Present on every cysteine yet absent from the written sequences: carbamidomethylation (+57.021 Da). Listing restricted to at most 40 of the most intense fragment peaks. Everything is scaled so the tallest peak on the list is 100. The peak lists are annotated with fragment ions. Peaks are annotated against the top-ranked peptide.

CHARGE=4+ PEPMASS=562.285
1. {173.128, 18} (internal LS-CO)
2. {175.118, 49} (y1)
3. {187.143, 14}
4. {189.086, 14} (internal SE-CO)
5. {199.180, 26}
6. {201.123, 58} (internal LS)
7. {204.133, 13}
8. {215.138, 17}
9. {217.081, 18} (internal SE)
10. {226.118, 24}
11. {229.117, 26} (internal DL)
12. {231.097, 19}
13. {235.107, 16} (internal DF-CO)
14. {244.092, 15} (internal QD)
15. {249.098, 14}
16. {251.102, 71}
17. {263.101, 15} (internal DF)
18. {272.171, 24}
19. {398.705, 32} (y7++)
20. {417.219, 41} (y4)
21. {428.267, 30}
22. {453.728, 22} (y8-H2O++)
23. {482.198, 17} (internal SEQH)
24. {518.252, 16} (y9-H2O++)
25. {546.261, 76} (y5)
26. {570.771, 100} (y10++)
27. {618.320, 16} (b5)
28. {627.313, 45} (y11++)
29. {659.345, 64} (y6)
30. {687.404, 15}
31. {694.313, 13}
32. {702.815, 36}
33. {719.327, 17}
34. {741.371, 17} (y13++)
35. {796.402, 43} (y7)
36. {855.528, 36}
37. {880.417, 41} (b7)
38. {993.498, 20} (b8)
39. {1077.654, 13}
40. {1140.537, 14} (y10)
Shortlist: {"VKQDFFDLLSEQHIEGGQR": "99%"}
Chemical formula: C99H152N28O32 | Calculated monoisotopic mass: 2245.1127 Da | Intensity explained: 67% | Bond coverage: 10 of 18 | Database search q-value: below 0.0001 | From protein: Transcription elongation regulator 1 (TCERG1, A0A671VSI0)

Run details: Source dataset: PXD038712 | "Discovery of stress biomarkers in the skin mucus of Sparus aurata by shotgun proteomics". Organism of origin: Sparus aurata. Skin mucus diluted, solubilised with DTT/EDTA buffer, cleaned up with a 2D clean-up kit, SP3 preparation, trypsin/LysC digestion; nanoLC C18 (50 cm) on Q Exactive, positive DDA top-10 HCD. Digestion: trypsin. MS used: Q Exactive.